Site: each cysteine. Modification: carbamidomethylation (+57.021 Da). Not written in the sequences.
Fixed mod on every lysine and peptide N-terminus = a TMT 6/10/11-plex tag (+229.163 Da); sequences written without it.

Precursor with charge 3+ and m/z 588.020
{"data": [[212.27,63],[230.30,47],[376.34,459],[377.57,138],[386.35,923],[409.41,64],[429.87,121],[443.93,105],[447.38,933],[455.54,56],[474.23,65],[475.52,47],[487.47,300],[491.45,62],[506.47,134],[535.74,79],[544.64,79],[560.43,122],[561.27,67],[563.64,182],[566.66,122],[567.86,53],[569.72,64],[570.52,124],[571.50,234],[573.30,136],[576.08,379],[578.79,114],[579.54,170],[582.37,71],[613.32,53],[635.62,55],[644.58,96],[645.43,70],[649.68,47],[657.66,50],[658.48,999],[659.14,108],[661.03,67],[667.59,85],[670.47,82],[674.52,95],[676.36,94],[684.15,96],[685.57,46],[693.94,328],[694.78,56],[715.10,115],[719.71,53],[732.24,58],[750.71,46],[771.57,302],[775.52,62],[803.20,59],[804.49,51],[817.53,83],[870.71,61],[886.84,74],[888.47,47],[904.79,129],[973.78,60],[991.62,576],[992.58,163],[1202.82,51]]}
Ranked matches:
1. IVVEFSSPNIAK - 0.99
Elemental formula: C76[13C]8H138N16[15N]2O22 | Matched intensity: 57% | Cleavages seen: 9 of 11 | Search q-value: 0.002 | Protein match: Probable arginine--tRNA ligase, mitochondrial (Rars2, Q3U186) | Residues: 127-138 | Precursor neutral mass: 1761.038 Da | Order not shown by the fragments: I1-V2, V3-E4
Identified fragments: 376.34 y(1), 386.35 y(5)++, 429.87 y(6)++, 443.93 b(6)-H2O++, 447.38 y(2), 487.47 b(7)-H2O++, 560.43 y(3), 658.48 b(10)++, 661.03 y(10)++, 670.47 b(4), 674.52 y(4), 693.94 b(11)++, 771.57 y(5), 817.53 b(5), 991.62 b(7), 992.58 b(7) isotope, 1202.82 b(9)

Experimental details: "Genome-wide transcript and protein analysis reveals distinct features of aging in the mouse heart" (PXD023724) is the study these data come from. The analysed material came from Mus musculus. Recorded for this sample: strain: Diversity Outbred; material: heart; mixed in run: 10 mice of ages 6, 12 and 18 months, both sexes. Protein digestion was performed with trypsin. The instrument in this experiment was Orbitrap Fusion; ions were fragmented by CID. Fragment tolerance: 0.5 m/z.